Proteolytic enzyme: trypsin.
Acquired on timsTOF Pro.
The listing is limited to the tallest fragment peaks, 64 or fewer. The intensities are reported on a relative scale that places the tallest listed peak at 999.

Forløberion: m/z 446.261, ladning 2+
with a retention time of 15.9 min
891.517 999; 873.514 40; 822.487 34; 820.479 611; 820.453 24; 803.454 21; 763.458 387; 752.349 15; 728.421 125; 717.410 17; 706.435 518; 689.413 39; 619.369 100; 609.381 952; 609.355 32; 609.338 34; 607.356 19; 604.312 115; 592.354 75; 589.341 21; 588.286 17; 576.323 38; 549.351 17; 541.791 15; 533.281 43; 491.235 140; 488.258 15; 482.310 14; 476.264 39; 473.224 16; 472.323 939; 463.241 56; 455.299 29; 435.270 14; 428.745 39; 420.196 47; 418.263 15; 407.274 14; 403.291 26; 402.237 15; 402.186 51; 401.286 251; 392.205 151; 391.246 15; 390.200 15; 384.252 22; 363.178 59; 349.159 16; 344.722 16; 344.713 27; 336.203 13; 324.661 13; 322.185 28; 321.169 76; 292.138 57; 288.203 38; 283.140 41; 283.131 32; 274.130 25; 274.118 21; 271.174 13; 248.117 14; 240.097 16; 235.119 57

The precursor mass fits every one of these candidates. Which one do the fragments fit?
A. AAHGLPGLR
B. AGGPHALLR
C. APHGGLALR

The peptide is AGGPHALLR (B). Matched b and y fragment ions: 4 for A, 12 for B and 8 for C.

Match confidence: 99%
Peak annotations:
ion	m/z
y2	288.203
y3	401.286
y4	472.323
y5	609.381
y6	706.435
y7	763.458
y8	820.479
b4	283.140
b5	420.196
b6	491.235
b7	604.312
b8	717.410
y2-NH3	271.174
y4-NH3	455.299
y5-NH3	592.354
y6-NH3	689.413
y8-NH3	803.454
b5-H2O	402.186
b6-H2O	473.224
a5	392.205
a6	463.241
a7	576.323
parent	891.517
int. PH	235.119
int. GPH	292.138
int. HAL	322.185
int. GGPH	349.159
int. GPHA	363.178
int. HALL	435.270